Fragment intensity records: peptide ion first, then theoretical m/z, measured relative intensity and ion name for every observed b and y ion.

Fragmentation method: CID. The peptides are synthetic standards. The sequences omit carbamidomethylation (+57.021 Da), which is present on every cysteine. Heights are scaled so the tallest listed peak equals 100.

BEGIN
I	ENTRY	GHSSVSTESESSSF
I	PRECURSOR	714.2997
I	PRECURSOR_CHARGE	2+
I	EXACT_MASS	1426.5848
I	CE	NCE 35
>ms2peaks
253.118	38 "y2"
282.120	5 "b3"
340.150	10 "y3"
369.152	10 "b4"
427.182	20 "y4"
436.691	5 "b9 2+"
468.220	32 "b5"
501.212	5 "b10 2+"
544.728	18 "b11 2+"
555.252	25 "b6"
556.225	27 "y5"
588.244	12 "b12 2+"
631.760	52 "b13 2+"
643.257	62 "y6"
656.300	25 "b7"
685.789	30 "y13 2+"
772.300	30 "y7"
785.342	83 "b8"
872.374	32 "b9"
873.347	38 "y8"
960.379	65 "y9"
1001.417	100 "b10"
1059.448	8 "y10"
1088.449	65 "b11"
1146.480	5 "y11"
1175.481	67 "b12"
1233.512	2 "y12"
1262.513	12 "b13"
END

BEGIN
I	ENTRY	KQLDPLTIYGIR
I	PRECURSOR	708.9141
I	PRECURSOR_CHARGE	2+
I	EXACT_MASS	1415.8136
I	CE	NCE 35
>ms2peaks
257.161	2 "b2"
345.224	2 "y3"
370.245	3 "b3"
485.272	33 "b4"
508.288	8 "y4"
621.372	6 "y5"
644.867	6 "y11 2+"
695.409	2 "b6"
722.420	7 "y6"
796.456	1 "b7"
835.504	2 "y7"
909.540	2 "b8"
932.556	100 "y8"
1047.583	20 "y9"
1072.604	1 "b9"
1160.667	25 "y10"
1242.709	2 "b11"
1288.726	11 "y11"
END

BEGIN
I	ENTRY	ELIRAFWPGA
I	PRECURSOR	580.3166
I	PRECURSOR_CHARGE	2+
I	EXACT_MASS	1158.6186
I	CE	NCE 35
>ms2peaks
243.134	1 "b2"
244.129	64 "y3"
430.208	32 "y4"
459.253	3 "y8 2+"
507.282	15 "b8 2+"
512.319	18 "b4"
515.795	6 "y9 2+"
535.793	21 "b9 2+"
648.314	2 "y6"
730.425	35 "b6"
804.415	5 "y7"
916.504	100 "b7"
917.499	48 "y8"
END

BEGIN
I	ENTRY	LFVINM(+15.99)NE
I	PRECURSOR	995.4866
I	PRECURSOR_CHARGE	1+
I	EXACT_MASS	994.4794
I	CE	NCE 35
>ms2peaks
360.228	9 "b3"
409.139	24 "y3"
473.312	7 "b4"
523.182	100 "y4"
587.355	19 "b5"
636.266	78 "y5"
734.391	42 "b6"
735.334	62 "y6"
848.433	47 "b7"
882.403	6 "y7"
END

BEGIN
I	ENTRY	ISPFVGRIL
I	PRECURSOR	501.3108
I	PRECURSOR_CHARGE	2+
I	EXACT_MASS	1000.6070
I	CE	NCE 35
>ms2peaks
201.123	2 "b2"
245.186	2 "y2"
401.287	100 "y3"
435.763	4 "b8 2+"
445.245	4 "b4"
458.309	6 "y4"
544.313	3 "b5"
557.377	3 "y5"
801.498	6 "y7"
END

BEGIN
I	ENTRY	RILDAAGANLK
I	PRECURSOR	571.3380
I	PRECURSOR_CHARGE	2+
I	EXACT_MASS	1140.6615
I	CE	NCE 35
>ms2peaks
260.197	8 "y2"
270.192	1 "b2"
349.203	3 "b7 2+"
374.240	5 "y3"
383.277	4 "b3"
384.722	5 "b8 2+"
441.743	3 "b9 2+"
445.277	2 "y4"
498.303	100 "b4"
502.298	7 "y5"
640.378	19 "b6"
644.373	62 "y7"
697.399	14 "b7"
759.400	4 "y8"
768.436	26 "b8"
872.484	3 "y9"
882.479	54 "b9"
985.568	6 "y10"
995.563	39 "b10"
END

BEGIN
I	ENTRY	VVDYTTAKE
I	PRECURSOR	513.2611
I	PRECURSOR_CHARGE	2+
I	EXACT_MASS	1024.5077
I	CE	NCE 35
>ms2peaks
148.060	2 "y1"
199.144	19 "b2"
276.155	4 "y2"
314.171	9 "b3"
347.193	3 "y3"
414.193	1 "y7 2+"
439.735	11 "b8 2+"
448.240	9 "y4"
463.727	3 "y8 2+"
477.234	6 "b4"
549.288	14 "y5"
578.282	3 "b5"
679.330	2 "b6"
712.351	12 "y6"
750.367	12 "b7"
827.378	100 "y7"
878.462	16 "b8"
926.447	5 "y8"
END

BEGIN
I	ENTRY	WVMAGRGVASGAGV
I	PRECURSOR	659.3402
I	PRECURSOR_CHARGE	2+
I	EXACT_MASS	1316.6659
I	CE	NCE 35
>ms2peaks
246.145	5 "y3"
286.155	27 "b2"
303.166	7 "y4"
390.198	28 "y5"
415.728	2 "y10 2+"
417.195	11 "b3"
429.226	1 "b8 2+"
451.246	1 "y11 2+"
461.235	37 "y6"
464.745	3 "b9 2+"
488.233	9 "b4"
508.261	7 "b10 2+"
516.766	29 "y12 2+"
536.771	18 "b11 2+"
545.254	4 "b5"
560.304	4 "y7"
566.301	3 "y13 2+"
572.290	59 "b12 2+"
600.801	48 "b13 2+"
617.325	7 "y8"
701.355	12 "b6"
758.377	5 "b7"
773.426	4 "y9"
830.448	44 "y10"
857.445	84 "b8"
901.485	41 "y11"
928.482	75 "b9"
1015.514	33 "b10"
1032.526	100 "y12"
1072.536	12 "b11"
1131.594	3 "y13"
1143.573	9 "b12"
1200.594	3 "b13"
END